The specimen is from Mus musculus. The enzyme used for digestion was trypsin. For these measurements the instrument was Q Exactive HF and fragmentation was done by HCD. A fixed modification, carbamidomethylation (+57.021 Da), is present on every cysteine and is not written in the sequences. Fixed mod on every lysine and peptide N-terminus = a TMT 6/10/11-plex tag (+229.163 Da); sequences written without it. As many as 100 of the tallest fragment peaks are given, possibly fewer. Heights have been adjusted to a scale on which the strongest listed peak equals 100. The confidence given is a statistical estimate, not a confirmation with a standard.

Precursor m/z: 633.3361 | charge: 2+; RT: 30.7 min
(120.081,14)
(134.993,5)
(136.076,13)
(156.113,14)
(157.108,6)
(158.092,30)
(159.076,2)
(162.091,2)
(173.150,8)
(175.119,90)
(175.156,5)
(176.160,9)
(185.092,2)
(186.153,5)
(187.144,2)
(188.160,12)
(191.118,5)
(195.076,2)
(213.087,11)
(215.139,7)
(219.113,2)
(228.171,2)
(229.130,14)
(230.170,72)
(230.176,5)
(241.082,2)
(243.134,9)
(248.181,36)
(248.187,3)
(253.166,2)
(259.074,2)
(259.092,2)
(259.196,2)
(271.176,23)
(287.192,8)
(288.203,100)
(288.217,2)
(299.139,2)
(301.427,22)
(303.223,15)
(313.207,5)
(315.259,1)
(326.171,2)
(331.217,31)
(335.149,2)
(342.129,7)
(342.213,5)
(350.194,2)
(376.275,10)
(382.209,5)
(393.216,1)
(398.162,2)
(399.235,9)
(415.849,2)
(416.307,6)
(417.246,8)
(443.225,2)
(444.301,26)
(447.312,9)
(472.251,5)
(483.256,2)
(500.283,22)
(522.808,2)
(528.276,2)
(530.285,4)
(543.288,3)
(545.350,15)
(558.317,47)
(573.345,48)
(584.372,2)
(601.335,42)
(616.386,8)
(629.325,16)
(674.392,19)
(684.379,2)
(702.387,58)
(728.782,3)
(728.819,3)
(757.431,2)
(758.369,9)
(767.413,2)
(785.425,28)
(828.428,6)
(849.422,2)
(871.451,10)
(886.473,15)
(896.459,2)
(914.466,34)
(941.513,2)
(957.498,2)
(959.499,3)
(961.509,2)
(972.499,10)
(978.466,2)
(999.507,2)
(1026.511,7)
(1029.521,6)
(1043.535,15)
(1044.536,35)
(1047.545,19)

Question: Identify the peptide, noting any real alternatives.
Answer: TLEEM(+15.99)ELR
Chance of being right: 0.99
Could also be: none

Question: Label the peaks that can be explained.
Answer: 288.203 (y2), 175.119 (y1), 230.170 (cleaved tag), 702.387 (b4), 573.345 (b3), 601.335 (precursor-64(2+)), 914.466 (b6-64), 331.217 (b1), 158.092 (y1-17), 785.425 (b5-64), 444.301 (b2), 271.176 (y2-17), 500.283 (y4-64), 674.392 (a4), 629.325 (y5-64), 303.223 (a1), 545.350 (a3), 871.451 (y7-64), 758.369 (y6-64), 399.235 (y3-18), 417.246 (y3), 157.108 (y1-18), 416.307 (a2), 684.379 (b4-18), 849.422 (b5), 978.466 (b6)

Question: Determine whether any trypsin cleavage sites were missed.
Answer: It has none.